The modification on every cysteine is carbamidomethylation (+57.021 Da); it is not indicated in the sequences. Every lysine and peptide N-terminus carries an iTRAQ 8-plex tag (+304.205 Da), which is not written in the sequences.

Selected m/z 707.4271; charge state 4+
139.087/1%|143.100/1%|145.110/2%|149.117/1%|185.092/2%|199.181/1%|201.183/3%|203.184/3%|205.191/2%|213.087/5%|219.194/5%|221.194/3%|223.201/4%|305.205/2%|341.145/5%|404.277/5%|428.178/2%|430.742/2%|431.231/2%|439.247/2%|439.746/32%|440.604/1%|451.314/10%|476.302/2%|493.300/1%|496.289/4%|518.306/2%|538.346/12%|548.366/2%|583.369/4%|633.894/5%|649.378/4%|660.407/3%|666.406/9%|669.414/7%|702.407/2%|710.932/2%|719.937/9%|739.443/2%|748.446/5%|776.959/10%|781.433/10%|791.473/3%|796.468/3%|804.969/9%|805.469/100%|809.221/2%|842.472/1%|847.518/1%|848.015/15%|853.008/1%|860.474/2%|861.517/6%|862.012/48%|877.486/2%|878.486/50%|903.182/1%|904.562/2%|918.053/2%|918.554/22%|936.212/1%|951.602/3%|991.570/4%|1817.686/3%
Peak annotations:
ion	m/z
y1	451.314
y2	538.346
y3	666.406
y4	781.433
y5	878.486
y5^2	439.746
y6	991.570
y6^2	496.289
b1	404.277
b3	951.602
b3^2	476.302
b5^2	583.369
b6^2	633.894
b7^2	669.414
b8^2	719.937
b9^2	748.446
b10^2	776.959
b11^2	805.469
b12^2	862.012
b13^2	918.554
y3-NH3	649.378
y5-H2O	860.474
y5-H2O^2	430.742
y5-NH3^2	431.231
b7-H2O^2	660.407
b8-H2O^2	710.932
b9-H2O^2	739.443
b11-H2O^2	796.468
b12-H2O^2	853.008
int PD-CO	185.092
int PD	213.087
int PDQ	341.145
int PDQS	428.178
int LLPD	439.247
Possible identities:
  VKDTLTATGGGILLPDQSK: secure, 99%
Chemical formula: C104[13C]21H216N31[15N]3O38 | Share of listed intensity explained: 81% | Cleavages seen: 16 of 18 | Precursor neutral mass: 2825.679 Da

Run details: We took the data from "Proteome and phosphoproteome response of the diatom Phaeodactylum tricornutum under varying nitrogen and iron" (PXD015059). The sample material stems from Phaeodactylum tricornutum. The sample: material: cells; fraction: fraction 1. The data come from LTQ Orbitrap Velos.